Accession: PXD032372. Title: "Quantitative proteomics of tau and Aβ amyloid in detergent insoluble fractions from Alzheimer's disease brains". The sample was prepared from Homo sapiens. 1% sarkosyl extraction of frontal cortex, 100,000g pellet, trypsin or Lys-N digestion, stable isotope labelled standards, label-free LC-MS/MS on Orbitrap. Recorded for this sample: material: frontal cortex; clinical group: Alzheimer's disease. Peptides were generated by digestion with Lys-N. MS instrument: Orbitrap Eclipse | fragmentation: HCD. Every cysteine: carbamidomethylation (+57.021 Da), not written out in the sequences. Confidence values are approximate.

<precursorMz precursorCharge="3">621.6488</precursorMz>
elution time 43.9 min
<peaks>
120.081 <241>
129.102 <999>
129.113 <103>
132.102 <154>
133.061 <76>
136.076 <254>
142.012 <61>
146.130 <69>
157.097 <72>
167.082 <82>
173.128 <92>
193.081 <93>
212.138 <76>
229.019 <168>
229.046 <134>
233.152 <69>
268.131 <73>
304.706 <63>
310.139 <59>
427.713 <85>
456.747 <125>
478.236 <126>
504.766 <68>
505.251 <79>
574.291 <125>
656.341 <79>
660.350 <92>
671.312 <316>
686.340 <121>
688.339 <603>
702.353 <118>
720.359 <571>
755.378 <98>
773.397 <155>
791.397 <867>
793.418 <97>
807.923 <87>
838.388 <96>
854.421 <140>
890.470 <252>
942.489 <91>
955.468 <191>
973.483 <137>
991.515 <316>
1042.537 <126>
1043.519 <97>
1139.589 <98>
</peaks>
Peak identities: 129.113: immonium R, 193.081: y2, 427.713: b8-18^2, 478.236: b9-18^2, 574.291: b5, 671.312: b6-17, 688.339: b6, 702.353: y8-18, 720.359: y8, 773.397: y9-18, 791.397: y9, 854.421: b8-18, 890.470: y10, 955.468: b9-18, 973.483: b9, 991.515: y11
Best candidate: KWSTANPSTVAGRVSAGSS (prob. 90%)
PTMs: none
Formula: C78H127N25O28
Calculated monoisotopic mass: 1861.9282 Da
Intensity explained: 51%
Bond coverage: 7 of 18
Protein match: CLIP-associating protein 2 (CLASP2, O75122)
Residues: 338-356
Taxon: Homo sapiens
Neutral mass: 1861.925 Da
Residues whose order the peaks leave open: K1-A5, P7-S8, G12-G17